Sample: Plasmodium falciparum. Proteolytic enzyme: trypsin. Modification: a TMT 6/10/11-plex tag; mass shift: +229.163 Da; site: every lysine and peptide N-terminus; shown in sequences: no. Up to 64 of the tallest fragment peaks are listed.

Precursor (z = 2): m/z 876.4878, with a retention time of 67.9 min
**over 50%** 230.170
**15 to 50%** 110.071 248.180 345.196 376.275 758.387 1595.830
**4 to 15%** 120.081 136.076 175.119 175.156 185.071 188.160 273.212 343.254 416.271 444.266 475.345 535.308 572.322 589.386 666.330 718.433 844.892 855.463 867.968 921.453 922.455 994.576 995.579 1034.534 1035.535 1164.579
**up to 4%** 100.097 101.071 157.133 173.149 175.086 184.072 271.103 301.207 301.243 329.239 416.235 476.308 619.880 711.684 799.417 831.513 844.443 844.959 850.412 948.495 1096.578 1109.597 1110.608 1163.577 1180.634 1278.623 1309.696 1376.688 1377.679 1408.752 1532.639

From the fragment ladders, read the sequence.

For the precursor at m/z 876.4878 in charge state 2+, the neutral mass is 1750.961 Da.

For the y series, read from the C-terminus and start from water plus a proton (19.018):
y1 376.275: +357.257 = K(+229.16)
y2 475.345: +99.070 = V
y3 589.386: +114.041 = N
y4 718.433: +129.047 = E
y5 831.513: +113.080 = L/I
y6 994.576: +163.063 = Y
y7 1109.597: +115.021 = D
y8 1180.634: +71.037 = A
Remainder from the last y ion to MH+: 571.33 = possibly R + W, after taking off the terminal +229.16

b ions, from the N-terminus, starting at a proton (1.007):
b1 345.196: +344.189 = D with the terminal +229.16
b2 444.266: +99.070 = V
b3 572.322: +128.056 = Q
b? 758.387: +186.065 = possibly W, or A + D, or E + G
b? 921.453: +163.066 = Y
b? 1034.534: +113.081 = L/I
b? 1163.577: +129.043 = E
b? 1376.688: +213.111 = possibly G + R, or N + V
Last b ion to MH+ minus water: 357.27 = K(+229.16)

Match: DVQADYIENVK, calculated mass 1750.951 Da. The masses do not tell L from I, so that choice is not read from the ladders.

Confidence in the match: firm
Matched peaks:
101.071: immonium Q
136.076: immonium Y
230.170: tag ion
345.196: b1
376.275: y1
416.271: a2
444.266: b2
475.345: y2
572.322: b3
589.386: y3
718.433: y4
758.387: b5
831.513: y5
867.968: precursor-17^2
921.453: b6
922.455: b6 isotope
994.576: y6
995.579: y6 isotope
1034.534: b7
1109.597: y7
1110.608: y7 isotope
1163.577: b8
1180.634: y8
1376.688: b10